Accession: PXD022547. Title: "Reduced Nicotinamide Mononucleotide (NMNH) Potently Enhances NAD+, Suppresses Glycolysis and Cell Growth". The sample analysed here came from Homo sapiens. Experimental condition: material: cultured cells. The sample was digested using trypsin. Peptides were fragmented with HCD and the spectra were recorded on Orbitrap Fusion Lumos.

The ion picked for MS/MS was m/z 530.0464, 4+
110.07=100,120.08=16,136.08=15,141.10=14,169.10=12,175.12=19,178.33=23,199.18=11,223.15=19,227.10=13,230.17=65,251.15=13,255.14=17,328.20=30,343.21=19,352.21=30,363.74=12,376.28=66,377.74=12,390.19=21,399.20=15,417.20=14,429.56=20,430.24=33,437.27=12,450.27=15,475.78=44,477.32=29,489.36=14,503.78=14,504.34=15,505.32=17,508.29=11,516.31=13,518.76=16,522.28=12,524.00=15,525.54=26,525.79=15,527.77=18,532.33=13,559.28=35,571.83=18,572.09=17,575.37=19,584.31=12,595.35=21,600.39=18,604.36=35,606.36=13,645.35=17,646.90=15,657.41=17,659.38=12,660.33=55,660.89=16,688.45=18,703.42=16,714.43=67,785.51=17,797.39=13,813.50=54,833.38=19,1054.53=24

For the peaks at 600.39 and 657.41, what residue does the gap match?
The gap equals 57.02 and corresponds to glycine (G), which has a residue mass of 57.02.

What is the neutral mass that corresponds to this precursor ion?
Evaluating 4 × (m/z − 1.00728) gives 2116.156 Da.

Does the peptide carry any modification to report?
Yes - a TMT 6/10/11-plex tag on the N-terminus.

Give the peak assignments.
imm. H at 110.07 | int. AP-CO at 141.10 | int. AP at 169.10 | y(1) at 175.12 | int. HI-CO at 223.15 | cleaved tag at 230.17 | int. HI at 251.15 | y(2)-NH3 at 255.14 | y(3) at 343.21 | y(7)-H2O²⁺ at 390.19 | y(7)²⁺ at 399.20 | y(4) at 430.24 | b(8)²⁺ at 475.78 | y(10)-H2O²⁺ at 518.76 | parent-H2O⁴⁺ at 525.54 | parent-NH3⁴⁺ at 525.79 | y(10)²⁺ at 527.77 | b(9)²⁺ at 532.33 | y(5) at 559.28 | y(11)²⁺ at 584.31 | b(11)-H2O²⁺ at 595.35 | b(4) at 600.39 | b(11)²⁺ at 604.36 | b(5) at 657.41 | y(6) at 660.33 | b(12)²⁺ at 660.89 | b(6) at 714.43 | a(7) at 785.51 | y(7) at 797.39 | b(7) at 813.50 | y(10) at 1054.53

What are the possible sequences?
(tmt)-VTVAGGVHISGLHTESAPR [0.99]

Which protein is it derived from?
Fatty acid synthase (FASN, P49327), residues 1086 to 1104.